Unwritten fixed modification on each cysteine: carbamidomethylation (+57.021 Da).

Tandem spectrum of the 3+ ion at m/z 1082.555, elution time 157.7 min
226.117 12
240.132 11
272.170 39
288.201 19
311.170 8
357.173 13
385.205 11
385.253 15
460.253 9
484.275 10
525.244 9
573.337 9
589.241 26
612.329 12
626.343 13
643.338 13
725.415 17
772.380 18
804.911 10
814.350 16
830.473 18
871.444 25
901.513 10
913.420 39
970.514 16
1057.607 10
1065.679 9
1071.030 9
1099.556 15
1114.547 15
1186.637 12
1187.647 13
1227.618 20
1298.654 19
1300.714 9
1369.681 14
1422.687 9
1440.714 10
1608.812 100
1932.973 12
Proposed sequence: IQDVGLVPMGGVM(ox)PGAVPAAAAQEVVEEEIPR - 50%; else IQDVGLVPM(ox)GGVMPGAVPAAAAQEVVEEEIPR - 45%
Measured neutral mass: 3244.643 Da
Marked peaks for the leading candidate:
226.117 12 PGA internal
240.132 11 PAA internal
272.170 39 y(2)
288.201 19 unknown
311.170 8 PAAA internal
357.173 13 b(3)
385.205 11 DVGL internal
385.253 15 y(3)
460.253 9 unknown
484.275 10 unknown
525.244 9 unknown
573.337 9 unknown
589.241 26 PMGGVM(ox) internal
612.329 12 unknown
626.343 13 b(6)
643.338 13 y(5)
725.415 17 b(7)
772.380 18 y(6)
804.911 10 y(15)++
814.350 16 unknown
830.473 18 unknown
871.444 25 y(7)
901.513 10 unknown
913.420 39 unknown
970.514 16 y(8)
1057.607 10 unknown
1065.679 9 unknown
1071.030 9 unknown
1099.556 15 y(9)
1114.547 15 unknown
1186.637 12 unknown
1187.647 13 unknown
1227.618 20 y(10)
1298.654 19 y(11)
1300.714 9 unknown
1369.681 14 y(12)
1422.687 9 unknown
1440.714 10 y(13)
1608.812 100 y(15)
1932.973 12 y(19)

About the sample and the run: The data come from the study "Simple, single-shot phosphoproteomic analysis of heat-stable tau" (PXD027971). Species listed for the study: Macaca mulatta and Rattus norvegicus. Sample details: material: dorsolateral prefrontal cortex; time: 15.5 years of age; age group: young; extract: heat-stable fraction, total lysate (unenriched). The proteins were cleaved with trypsin. Run on Q Exactive.